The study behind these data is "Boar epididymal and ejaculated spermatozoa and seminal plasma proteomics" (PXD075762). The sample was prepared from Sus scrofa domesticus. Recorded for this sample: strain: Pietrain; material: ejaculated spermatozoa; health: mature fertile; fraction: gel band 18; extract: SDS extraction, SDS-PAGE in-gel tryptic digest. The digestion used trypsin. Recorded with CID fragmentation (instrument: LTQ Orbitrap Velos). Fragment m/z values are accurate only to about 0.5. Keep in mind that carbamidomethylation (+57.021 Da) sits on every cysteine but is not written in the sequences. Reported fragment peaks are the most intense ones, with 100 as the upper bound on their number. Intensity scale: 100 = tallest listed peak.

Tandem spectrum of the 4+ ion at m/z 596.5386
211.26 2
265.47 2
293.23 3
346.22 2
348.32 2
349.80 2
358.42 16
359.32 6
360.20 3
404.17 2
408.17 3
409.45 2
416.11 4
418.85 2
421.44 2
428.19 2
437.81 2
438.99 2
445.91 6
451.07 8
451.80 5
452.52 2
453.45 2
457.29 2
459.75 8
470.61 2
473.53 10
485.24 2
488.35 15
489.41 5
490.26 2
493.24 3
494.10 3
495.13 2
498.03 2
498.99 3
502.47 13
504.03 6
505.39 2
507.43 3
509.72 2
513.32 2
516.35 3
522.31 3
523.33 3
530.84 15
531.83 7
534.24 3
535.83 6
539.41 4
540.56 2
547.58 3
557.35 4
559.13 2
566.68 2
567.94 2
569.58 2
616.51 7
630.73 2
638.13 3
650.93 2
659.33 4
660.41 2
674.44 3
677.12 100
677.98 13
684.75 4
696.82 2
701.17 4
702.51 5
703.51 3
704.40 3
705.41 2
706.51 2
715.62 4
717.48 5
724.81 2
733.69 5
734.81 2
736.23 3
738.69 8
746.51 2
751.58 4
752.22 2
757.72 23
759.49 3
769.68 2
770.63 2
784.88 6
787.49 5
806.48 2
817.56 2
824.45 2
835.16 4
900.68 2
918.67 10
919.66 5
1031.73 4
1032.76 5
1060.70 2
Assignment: LGLM(ox)RDDTIYEDDDVKEAIR (0.99)
Monoisotopic mass: 2382.1373 Da
Matched intensity: 46%
Bond coverage: 9 of 19
From protein: Cytochrome b-c1 complex subunit 7 (UQCRB, A0A4X1U2M7)
Position in protein: 30-49
Protein's organism: Sus scrofa
Residues the ladder does not order: G2-D6, D7-T8, Y10-E11, E17-R20
Labelled peaks:
- 677.12: y11^2+
- 757.72: y19^3+
- 358.42: y6^2+
- 530.84: y9^2+
- 488.35: y4
- 918.67: b8
- 473.53: y8^2+
- 459.75: b8^2+
- 616.51: y5
- 919.66: b8 iso1
- 489.41: y4 iso1
- 702.51: b6
- 1031.73: b9
- 715.62: y6